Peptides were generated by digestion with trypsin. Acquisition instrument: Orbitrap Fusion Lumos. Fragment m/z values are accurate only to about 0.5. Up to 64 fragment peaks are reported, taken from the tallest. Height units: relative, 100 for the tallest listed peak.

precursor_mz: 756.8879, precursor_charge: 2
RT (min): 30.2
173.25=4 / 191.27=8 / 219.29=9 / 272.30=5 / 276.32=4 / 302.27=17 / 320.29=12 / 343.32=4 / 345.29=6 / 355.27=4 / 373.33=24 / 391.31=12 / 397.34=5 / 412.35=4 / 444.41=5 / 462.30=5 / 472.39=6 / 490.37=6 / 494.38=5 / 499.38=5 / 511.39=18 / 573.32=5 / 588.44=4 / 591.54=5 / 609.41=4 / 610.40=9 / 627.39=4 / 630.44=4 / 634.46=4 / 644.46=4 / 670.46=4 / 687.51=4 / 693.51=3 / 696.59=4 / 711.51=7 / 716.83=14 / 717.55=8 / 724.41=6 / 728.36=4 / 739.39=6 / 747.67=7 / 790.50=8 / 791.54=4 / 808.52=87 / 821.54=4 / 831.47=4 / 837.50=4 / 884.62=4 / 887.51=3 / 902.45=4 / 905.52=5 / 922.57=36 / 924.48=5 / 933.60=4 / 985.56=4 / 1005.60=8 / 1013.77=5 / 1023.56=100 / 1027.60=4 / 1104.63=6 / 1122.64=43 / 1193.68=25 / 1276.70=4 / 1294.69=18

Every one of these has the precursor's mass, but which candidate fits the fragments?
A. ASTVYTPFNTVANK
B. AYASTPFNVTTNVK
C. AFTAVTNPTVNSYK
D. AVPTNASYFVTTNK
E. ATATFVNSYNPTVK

AFTAVTNPTVNSYK, choice C. b and y ions matched in the spectrum: 2 for A, 3 for B, 15 for C, 0 for D and 8 for E.

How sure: confident, 99%
Fragment matches: y_9 1023.56, y_7 808.52, y_10 1122.64, y_8 922.57, y_11 1193.68, b_4-H2O 373.33, y_12 1294.69, y_4 511.39, b_3-H2O 302.27, b_3 320.29, b_4 391.31, y_5 610.40, b_2 219.29, y_9-H2O 1005.60, y_7-H2O 790.50, a_2 191.27, y_6 711.51, b_5-H2O 472.39, y_10-H2O 1104.63, b_5 490.37, y_4-NH3 494.38, y_3 397.34, b_6 591.54, y_8-NH3 905.52, b_6-H2O 573.32, b_7-H2O 687.51, b_10-NH3 985.56, y_12-H2O 1276.70, y_6-H2O 693.51